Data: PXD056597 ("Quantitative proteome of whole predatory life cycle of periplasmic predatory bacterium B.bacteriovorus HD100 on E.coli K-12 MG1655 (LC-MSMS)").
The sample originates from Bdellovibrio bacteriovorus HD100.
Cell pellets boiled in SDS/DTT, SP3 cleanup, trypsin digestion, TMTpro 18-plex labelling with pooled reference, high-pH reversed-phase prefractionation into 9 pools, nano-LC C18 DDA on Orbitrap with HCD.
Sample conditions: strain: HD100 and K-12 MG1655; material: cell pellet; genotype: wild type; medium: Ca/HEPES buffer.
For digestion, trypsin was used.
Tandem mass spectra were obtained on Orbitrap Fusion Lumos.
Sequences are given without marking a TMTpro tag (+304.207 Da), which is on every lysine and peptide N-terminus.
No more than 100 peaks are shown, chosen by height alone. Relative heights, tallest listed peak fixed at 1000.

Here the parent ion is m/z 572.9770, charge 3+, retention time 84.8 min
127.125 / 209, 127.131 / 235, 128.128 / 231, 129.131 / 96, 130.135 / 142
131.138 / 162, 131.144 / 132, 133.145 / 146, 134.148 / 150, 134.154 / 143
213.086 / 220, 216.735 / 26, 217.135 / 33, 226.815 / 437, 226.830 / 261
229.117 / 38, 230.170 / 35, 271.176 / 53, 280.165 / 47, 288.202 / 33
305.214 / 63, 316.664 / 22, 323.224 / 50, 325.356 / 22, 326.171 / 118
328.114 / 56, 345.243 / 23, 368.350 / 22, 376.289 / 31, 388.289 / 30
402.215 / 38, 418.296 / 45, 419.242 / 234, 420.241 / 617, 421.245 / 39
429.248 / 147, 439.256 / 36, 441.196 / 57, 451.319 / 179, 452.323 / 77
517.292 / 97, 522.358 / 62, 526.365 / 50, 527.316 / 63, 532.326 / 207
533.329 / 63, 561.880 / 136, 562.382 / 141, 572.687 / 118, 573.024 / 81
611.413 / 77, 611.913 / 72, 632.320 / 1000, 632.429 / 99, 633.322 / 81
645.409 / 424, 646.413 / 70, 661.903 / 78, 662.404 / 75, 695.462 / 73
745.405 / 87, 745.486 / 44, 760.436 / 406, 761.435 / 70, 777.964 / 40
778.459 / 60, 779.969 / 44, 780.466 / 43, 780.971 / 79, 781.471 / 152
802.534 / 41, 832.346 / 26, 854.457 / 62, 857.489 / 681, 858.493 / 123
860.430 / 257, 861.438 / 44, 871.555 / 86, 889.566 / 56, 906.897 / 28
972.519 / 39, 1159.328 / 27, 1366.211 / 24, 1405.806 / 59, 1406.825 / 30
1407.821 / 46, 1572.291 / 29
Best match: DPDLDPDLLMLR (prob. 0.99)
Modified residues: only the fixed ones | Theoretical neutral mass: 1715.9089 Da | Matched intensity: 67% | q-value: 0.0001 | Protein: Uncharacterized protein (Bd0857, Q6MPJ6) | Protein positions: 183-194 | Taxon: Bdellovibrio bacteriovorus | Precursor neutral mass: 1715.909 Da | Order not shown by the fragments: L11-R12
Assignments:
  632.320 b3
  857.489 y7
  420.241 b1
  645.409 y5
  760.436 y6
  860.430 b5
  127.131 tag reporter
  419.242 y3
  128.128 tag reporter
  213.086 int. PD
  127.125 tag reporter
  532.326 y4
  131.138 tag reporter
  134.148 tag reporter
  429.248 y7^2
  133.145 tag reporter
  134.154 tag reporter
  130.135 tag reporter
  131.144 tag reporter
  858.493 y7 iso1
  326.171 int. PDL
  517.292 b2
  129.131 tag reporter
  745.405 b4
  633.322 b3 iso1
  646.413 y5 iso1
  761.435 y6 iso1
  305.214 whole tag
  533.329 y4 iso1
  441.196 int. PDLD
  328.114 int. DPD
  271.176 y2-17
  861.438 b5 iso1
  421.245 b1 iso1
  972.519 y8
  402.215 y3-17
  229.117 int. DL
  439.256 int. PDLL
  288.202 y2